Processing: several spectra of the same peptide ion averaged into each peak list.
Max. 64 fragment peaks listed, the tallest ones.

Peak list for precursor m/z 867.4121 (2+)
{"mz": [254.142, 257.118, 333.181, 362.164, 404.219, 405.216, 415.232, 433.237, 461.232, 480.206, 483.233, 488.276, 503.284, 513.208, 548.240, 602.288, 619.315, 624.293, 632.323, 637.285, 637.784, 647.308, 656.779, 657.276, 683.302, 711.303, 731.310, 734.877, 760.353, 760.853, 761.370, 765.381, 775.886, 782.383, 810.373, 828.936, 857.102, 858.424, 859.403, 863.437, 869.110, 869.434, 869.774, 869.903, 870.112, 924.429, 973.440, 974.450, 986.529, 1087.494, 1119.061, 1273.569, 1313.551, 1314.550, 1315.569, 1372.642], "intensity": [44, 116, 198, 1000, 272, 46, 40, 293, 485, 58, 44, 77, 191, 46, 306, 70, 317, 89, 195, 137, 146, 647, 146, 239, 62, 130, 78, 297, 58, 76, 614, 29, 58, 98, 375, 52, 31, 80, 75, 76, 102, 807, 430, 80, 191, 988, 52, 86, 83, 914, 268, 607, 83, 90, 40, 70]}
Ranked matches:
#1 VDFVWYYEEVATGR, 0.99
PTMs: none
Formula: C82H112N18O24
Explained intensity: 66%
Bonds covered: 10 of 13
Residues the ladder does not order: V1-D2, T12-R14
Annotated peaks: 333.181 [y3]; 404.219 [y4]; 503.284 [y5]; 632.323 [y6]; 761.370 [y7]; 924.429 [y8]; 1087.494 [y9]; 1273.569 [y10]; 637.285 [y10++]; 1372.642 [y11]; 760.353 [y12++]; 362.164 [b3]; 461.232 [b4]; 647.308 [b5]; 810.373 [b6]; 973.440 [b7]; 433.237 [a4]; 619.315 [a5]; 782.383 [a6]; 513.208 [internal-WYY]; 548.240 [internal-DFVW]; 405.216 [y4 13C]; 637.784 [y10++ 13C]; 760.853 [y12++ 13C]

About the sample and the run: Sample source (organism): Zea mays. Fragmentation = CID.